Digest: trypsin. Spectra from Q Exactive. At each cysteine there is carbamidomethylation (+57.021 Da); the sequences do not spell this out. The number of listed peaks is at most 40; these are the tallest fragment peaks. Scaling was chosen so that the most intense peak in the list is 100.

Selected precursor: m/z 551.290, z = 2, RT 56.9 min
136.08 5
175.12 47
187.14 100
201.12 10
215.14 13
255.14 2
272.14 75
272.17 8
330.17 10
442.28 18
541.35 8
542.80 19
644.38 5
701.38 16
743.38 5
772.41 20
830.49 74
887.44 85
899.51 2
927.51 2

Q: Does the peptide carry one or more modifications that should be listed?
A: No modifications to list.

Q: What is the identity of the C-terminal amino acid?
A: Arginine, written R.

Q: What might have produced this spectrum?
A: TLDACVGLPR (99%)

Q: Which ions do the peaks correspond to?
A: y(1) (175.12); a(2) (187.14); b(2) (215.14); y(2)-NH3 (255.14); y(2) (272.17); b(3) (330.17); y(4) (442.28); y(5) (541.35); y(6) (701.38); y(7) (772.41); y(8) (887.44)

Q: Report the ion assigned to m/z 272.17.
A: The peak at m/z 272.17 comes from y(2), that is, the last 2 residues (PR), charge 1+.

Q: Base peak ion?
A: m/z 187.14 is assigned as a(2), that is, the first 2 residues (TL), charge 1+, minus CO.

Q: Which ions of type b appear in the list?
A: b2 and b3.

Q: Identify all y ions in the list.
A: y1, y2, y4, y5, y6, y7 and y8.